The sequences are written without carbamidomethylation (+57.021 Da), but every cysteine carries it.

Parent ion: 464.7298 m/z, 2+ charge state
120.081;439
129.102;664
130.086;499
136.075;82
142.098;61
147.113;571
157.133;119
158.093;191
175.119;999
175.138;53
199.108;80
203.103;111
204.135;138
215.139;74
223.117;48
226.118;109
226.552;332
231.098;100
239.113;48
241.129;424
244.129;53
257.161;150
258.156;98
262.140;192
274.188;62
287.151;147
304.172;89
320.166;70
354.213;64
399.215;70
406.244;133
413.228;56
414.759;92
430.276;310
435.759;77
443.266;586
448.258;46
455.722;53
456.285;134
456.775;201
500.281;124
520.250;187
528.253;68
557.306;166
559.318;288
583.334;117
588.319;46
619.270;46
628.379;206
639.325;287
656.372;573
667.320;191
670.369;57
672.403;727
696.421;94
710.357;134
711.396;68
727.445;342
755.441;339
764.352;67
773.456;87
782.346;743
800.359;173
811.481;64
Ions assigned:
m/z 120.081: immonium F
m/z 129.102: y1-H2O
m/z 130.086: y1-NH3
m/z 147.113: y1
m/z 244.129: y2-H2O
m/z 262.140: y2
m/z 287.151: b2-NH3
m/z 455.722: prec-H2O++
m/z 520.250: b4
m/z 639.325: a5
m/z 667.320: b5
m/z 764.352: y6-NH3
m/z 782.346: b6
Peptide matches:
1) FRESFDK 99%
Mods: none | Elemental formula: C42H61N11O13 | Bonds covered: 3 of 6 | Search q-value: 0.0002 | Protein's organism: Fervidobacterium pennivorans | Precursor neutral mass: 927.445 Da
Likely also present: TRLEGVVR (2+), giving y1 175.119, b2 258.156, y2 274.188, y4 430.276, b4 500.281, b5 557.306, y5 559.318, b6 656.372, y6 672.403, b7 755.441

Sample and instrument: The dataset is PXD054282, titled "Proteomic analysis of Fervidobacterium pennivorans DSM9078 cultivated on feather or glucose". Sample organism: Fervidobacterium pennivorans DSM 9078. Sample details: strain: DSM 9078; genome: CP003260. enzyme=trypsin. The experiment used Orbitrap Exploris 480 as its mass spectrometer.